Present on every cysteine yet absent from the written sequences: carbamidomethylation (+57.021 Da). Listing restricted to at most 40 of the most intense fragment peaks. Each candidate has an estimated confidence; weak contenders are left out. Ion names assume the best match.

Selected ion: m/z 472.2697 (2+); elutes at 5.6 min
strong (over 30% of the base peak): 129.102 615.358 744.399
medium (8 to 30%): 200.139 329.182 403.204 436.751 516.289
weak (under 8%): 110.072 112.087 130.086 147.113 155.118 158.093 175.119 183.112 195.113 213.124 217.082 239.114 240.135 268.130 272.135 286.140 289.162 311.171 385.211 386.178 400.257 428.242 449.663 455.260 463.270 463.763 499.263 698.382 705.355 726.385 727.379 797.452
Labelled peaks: y1+ (175.119), y2+ (289.162), y3+ (403.204), y4+ (516.289), y5+ (615.358), y6+ (744.399), y7++ (436.751), b2+ (200.139), b3+ (329.182), b7++ (385.211), y1-NH3+ (158.093), y2-NH3+ (272.135), y3-NH3+ (386.178), y4-NH3+ (499.263), y6-H2O+ (726.385), y6-NH3+ (727.379), b2-NH3+ (183.112), b3-H2O+ (311.171), R-NH3 immonium (112.087)
Ranking:
1. AKEVINNR (99%)
Mods: none
Chemical formula: C39H70N14O13
Theoretical neutral mass: 942.5247 Da
Error: +0.2 ppm
Explained intensity: 61%
Cleavages seen: 7 of 7
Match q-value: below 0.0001
Precursor neutral mass: 942.525 Da
Stretches of unproven order: none

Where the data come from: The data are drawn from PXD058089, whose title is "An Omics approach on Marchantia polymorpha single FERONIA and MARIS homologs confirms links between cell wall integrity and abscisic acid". The sample originates from Marchantia polymorpha. Experimental condition: run type: fraction series; material: thallus with rhizoids; pooled conditions: Tak-1, Tak-2, Mpfer-1, Mpmri-1; extract: strong cation exchange fractionation; fraction: SCX fraction 8. Cleavage enzyme: trypsin. The peptide ions were fragmented by HCD; the mass spectrometer was Q Exactive Plus.